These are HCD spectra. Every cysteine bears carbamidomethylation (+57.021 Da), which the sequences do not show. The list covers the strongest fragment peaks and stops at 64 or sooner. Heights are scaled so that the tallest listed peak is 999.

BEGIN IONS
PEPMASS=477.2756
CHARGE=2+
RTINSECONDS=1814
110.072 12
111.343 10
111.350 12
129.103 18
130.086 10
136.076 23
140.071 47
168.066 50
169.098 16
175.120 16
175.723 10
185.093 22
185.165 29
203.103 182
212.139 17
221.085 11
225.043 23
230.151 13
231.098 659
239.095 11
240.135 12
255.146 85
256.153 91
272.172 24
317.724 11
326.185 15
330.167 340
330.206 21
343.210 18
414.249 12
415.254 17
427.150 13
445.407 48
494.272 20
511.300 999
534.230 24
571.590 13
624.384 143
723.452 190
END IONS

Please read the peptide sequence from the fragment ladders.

The precursor ion (m/z 477.2756, charge 2+) has a neutral mass of 952.537 Da.

Here is the y series, read from the C-terminus and starting from water plus a proton (19.018):
y1 175.120: +156.102 = R
y2 272.172: +97.052 = P
y3 343.210: +71.038 = A
y4 414.249: +71.039 = A
y5 511.300: +97.051 = P
y6 624.384: +113.084 = L/I
y7 723.452: +99.068 = V
The last y ion falls 230.09 short of MH+, which corresponds to a gap (could be E + T, or M + V, in either order)

Reading the b ions from the N-terminus, with a proton (1.007) as the start:
b2 231.098: +230.091 = a gap (could be E + T, or M + V, in either order)
b3 330.167: +99.069 = V

Together the steps give <230.091>VLPAAPR, with each open stretch written as its mass. Mass does not tell L from I, so L stands for either.

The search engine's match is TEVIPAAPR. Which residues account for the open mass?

TE accounts for the 230.091 gap (calc. 230.090).
Total: 952.534 Da calculated, 952.537 Da from the precursor.

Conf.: very high, 99%
Explained peaks:
169.098 internal PA
175.120 y1
203.103 a2
231.098 b2
240.135 internal PAA
255.146 y2-NH3
256.153 y5^2
272.172 y2
326.185 y3-NH3
330.167 b3
343.210 y3
414.249 y4
494.272 y5-NH3
511.300 y5
624.384 y6
723.452 y7